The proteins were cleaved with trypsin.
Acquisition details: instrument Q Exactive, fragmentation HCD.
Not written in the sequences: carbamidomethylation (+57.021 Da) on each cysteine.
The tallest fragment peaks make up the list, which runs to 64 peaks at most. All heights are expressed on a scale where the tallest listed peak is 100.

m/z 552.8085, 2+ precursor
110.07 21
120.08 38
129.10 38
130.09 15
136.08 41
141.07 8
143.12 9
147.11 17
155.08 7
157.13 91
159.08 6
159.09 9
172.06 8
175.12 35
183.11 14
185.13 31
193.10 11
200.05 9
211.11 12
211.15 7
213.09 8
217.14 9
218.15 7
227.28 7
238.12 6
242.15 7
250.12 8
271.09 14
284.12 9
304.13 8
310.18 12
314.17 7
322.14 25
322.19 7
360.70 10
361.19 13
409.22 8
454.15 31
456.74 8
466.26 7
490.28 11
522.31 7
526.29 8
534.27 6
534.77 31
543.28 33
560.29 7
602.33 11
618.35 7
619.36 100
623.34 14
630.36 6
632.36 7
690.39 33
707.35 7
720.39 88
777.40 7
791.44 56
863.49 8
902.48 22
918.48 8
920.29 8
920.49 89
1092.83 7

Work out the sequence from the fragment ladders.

The precursor at m/z 552.8085 with charge 2+ has a neutral mass of 1103.602 Da.

y ions, from the C-terminus, starting at water plus a proton (19.018):
y1 175.12: +156.10 = R
y2 322.19: +147.07 = F
y3 409.22: +87.03 = S
y4 522.31: +113.09 = L/I
y5 619.36: +97.05 = P
y6 690.39: +71.03 = A
y7 791.44: +101.05 = T
y8 920.49: +129.05 = E
From the last y ion to the whole peptide (MH+): 184.12 = possibly A + L/I

b ladder as read from the N-terminus, with a proton (1.007) as the base:
b2 185.13: +184.12 = possibly A + L/I
b3 314.17: +129.04 = E

So far the sequence reads [gap 184.12]ETAPLSFR, with masses in place of the unread parts. Read L as L or I.

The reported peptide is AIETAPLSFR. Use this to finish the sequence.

- AI: calculated 184.121, observed 184.12
Its calculated mass is 1103.598 Da, and the precursor gives 1103.602.

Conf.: 0.99
Peak annotations:
120.08 immonium F
157.13 a2
175.12 y1
185.13 b2
211.15 internal-PL
310.18 y5++
314.17 b3
322.19 y2
409.22 y3
522.31 y4
602.33 y5-NH3
619.36 y5
690.39 y6
791.44 y7
902.48 y8-H2O
920.49 y8